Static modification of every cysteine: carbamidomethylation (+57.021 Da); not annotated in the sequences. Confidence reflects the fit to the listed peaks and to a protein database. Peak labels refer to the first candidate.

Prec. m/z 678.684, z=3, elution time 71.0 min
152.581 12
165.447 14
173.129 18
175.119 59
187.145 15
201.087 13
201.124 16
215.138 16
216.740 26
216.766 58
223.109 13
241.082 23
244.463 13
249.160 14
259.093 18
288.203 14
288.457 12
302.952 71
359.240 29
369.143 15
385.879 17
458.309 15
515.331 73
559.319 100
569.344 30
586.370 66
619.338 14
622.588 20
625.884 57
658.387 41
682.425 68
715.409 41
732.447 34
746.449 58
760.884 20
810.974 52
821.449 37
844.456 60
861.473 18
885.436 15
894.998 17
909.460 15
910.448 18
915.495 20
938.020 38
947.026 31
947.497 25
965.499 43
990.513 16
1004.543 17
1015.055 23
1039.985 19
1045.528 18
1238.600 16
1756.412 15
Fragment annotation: y1 at 175.119 | a2 at 249.160 | y2 at 288.203 | y3 at 359.240 | y4 at 458.309 | y5 at 515.331 | y6-NH3 at 569.344 | y6 at 586.370 | y7 at 715.409 | y8 at 844.456 | b7 at 861.473 | y9 at 915.495 | b8 at 990.513
Top candidate: YLKDLVEEEAEEAGVALR, 0.99
Mods: none; Bond coverage: 11 of 17; Organism: Homo sapiens; Residues the ladder does not order: Y1-E7

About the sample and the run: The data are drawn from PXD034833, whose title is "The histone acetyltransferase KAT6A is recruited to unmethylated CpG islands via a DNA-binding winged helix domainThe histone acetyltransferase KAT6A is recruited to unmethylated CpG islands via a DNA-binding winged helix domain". Sample species: Homo sapiens. Sample details: strain: HEK293; material: cells; extract: FLAG immunoprecipitation. Proteins were subjected to digestion with trypsin. The fragmentation method was HCD, and the measurements were made on Q Exactive HF.